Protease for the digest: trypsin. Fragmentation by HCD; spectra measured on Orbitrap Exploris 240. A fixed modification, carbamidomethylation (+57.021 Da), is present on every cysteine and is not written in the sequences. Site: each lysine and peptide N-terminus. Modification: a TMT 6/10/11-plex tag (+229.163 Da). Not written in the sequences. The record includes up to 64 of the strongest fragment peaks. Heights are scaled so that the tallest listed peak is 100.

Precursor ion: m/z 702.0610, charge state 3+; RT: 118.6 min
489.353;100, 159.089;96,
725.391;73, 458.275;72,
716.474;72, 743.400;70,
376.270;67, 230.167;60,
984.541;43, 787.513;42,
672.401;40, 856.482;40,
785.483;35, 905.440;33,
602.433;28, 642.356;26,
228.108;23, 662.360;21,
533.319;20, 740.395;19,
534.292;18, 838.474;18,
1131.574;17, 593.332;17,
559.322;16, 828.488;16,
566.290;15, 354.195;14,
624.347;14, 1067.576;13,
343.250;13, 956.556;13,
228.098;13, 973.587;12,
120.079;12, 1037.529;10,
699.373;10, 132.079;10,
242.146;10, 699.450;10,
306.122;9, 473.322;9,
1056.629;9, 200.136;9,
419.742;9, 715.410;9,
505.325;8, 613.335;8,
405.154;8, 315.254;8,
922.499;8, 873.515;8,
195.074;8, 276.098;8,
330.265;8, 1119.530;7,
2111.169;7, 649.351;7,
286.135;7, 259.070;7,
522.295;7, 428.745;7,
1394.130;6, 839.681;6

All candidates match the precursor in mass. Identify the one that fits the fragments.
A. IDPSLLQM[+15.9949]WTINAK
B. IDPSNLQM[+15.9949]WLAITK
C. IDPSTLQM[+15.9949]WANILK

IDPSTLQM[+15.9949]WANILK, choice C.

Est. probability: 99%
Fragment assignments:
- y_1, 376.270
- y_2, 489.353
- y_3, 602.433
- y_4, 716.474
- y_5, 787.513
- y_6, 973.587
- b_1, 343.250
- b_2, 458.275
- b_4, 642.356
- b_5, 743.400
- b_6, 856.482
- b_7, 984.541
- b_8, 1131.574
- y_4-NH3, 699.450
- y_6-NH3, 956.556
- y_7-CH4SO, 1056.629
- b_4-H2O, 624.347
- b_5-H2O, 725.391
- b_6-H2O, 838.474
- b_8-CH4SO, 1067.576
- a_1, 315.254
- a_5, 715.410
- a_6, 828.488
- LQ internal, 242.146
- QM[+15.9949] internal, 276.098
- PST internal, 286.135
- M[+15.9949]WA internal, 405.154
- imm. W, 159.089
- tag ion, 230.167